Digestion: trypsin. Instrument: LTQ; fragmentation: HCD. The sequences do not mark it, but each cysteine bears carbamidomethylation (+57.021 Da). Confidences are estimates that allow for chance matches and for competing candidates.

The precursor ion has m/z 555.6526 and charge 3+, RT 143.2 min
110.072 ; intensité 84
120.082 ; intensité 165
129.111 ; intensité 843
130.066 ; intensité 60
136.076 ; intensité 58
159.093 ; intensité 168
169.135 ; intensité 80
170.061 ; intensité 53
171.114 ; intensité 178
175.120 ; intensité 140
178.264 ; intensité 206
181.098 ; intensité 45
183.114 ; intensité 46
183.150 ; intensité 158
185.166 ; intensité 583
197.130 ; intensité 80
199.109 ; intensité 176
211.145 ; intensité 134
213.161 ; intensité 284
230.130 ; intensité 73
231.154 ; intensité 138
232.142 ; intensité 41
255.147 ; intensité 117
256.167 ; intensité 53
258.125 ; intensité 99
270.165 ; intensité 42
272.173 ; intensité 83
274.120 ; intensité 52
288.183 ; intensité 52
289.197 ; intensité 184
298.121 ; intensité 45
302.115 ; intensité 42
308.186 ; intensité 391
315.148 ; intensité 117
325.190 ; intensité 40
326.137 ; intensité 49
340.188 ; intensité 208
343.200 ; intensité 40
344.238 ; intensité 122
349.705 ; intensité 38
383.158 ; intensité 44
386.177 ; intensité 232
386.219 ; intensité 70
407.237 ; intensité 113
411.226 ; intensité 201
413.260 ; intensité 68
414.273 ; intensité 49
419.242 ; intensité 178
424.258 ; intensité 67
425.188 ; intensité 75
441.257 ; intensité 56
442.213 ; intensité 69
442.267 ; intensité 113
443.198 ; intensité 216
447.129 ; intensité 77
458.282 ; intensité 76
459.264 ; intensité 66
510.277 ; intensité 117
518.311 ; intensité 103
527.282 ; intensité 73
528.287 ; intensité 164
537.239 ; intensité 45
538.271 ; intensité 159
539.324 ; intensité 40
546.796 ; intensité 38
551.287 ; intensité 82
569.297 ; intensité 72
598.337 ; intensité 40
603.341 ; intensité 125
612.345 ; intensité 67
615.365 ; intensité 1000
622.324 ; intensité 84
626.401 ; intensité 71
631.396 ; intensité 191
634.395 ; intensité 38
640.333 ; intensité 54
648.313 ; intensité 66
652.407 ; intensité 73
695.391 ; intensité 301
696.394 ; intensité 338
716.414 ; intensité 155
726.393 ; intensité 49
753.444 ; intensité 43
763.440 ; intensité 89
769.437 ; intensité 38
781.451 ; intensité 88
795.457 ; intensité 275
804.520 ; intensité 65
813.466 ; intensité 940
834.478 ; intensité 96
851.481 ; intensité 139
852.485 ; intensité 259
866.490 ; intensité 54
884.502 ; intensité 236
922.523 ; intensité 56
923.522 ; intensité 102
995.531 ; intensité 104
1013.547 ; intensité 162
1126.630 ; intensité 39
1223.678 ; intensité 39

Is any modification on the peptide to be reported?
Nope.

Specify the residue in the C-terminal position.
Arginine [R].

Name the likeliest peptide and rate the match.
LVAGTPLEAPTPVFPR
Chance of being right: 99%

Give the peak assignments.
{"immonium F": 120.082, "int PV-CO": 169.135, "int VA": 171.114, "y1": 175.120, "int TP-H2O": 181.098, "int PL-CO": 183.150, "a2": 185.166, "int PV": 197.130, "int TP": 199.109, "int PL": 211.145, "b2": 213.161, "y2-NH3": 255.147, "y2": 272.173, "y5²⁺": 308.186, "int PLE": 340.188, "y6-H2O²⁺": 349.705, "y7²⁺": 407.237, "int PLEA": 411.226, "a5": 414.273, "y3": 419.242, "b5-H2O": 424.258, "b5": 442.267, "y4": 518.311, "b6": 539.324, "y5-NH3": 598.337, "y11-H2O²⁺": 603.341, "y11²⁺": 612.345, "y5": 615.365, "b7-H2O": 634.395, "b7": 652.407, "y6": 716.414, "b8-H2O": 763.440, "b8": 781.451, "y7-H2O": 795.457, "y7": 813.466, "b9-H2O": 834.478, "b9": 852.485, "y8-H2O": 866.490, "y8": 884.502, "y9-H2O": 995.531, "y9": 1013.547, "y10": 1126.630, "y11": 1223.678}
Apparently also in the isolation window: WAGVPFYLR (2+), giving b2 258.125, b3 315.148, y5 695.391, y7 851.481, y8 922.523